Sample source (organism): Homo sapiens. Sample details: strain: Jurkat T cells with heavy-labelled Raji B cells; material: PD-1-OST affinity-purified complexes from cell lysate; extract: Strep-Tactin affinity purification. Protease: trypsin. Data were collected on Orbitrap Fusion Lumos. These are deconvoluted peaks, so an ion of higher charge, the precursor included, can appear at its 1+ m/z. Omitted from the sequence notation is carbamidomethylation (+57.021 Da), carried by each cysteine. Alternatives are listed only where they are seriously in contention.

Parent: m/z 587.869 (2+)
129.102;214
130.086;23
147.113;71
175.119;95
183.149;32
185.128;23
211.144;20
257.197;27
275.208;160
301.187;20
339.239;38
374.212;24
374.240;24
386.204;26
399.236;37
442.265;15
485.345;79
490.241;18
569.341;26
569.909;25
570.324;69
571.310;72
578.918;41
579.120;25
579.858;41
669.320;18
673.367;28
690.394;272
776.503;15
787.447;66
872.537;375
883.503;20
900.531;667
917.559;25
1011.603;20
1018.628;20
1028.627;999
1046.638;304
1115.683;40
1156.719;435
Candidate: RLEYKPIKK
How sure: 99%
Also possible: none in contention
Calculated monoisotopic mass: 1173.7234 Da; Share of listed intensity explained: 70%; Source protein: Pyruvate carboxylase, mitochondrial (PC, P11498); Protein's organism: Homo sapiens; Precursor neutral mass: 1173.723 Da; Stretches of unproven order: L2-E3, Y4-K5
Peak labels:
m/z 1028.627: b8
m/z 900.531: b7
m/z 872.537: a7
m/z 690.394: b5
m/z 129.102: y1-H2O
m/z 275.208: y2
m/z 485.345: y4
m/z 147.113: y1
m/z 787.447: b6
m/z 339.239: int KPI
m/z 399.236: b3
m/z 183.149: int PI-CO
m/z 673.367: b5-NH3
m/z 257.197: y2-H2O
m/z 130.086: y1-NH3
m/z 883.503: b7-NH3
m/z 1011.603: b8-NH3
m/z 211.144: int PI
m/z 1018.628: y8
m/z 776.503: y6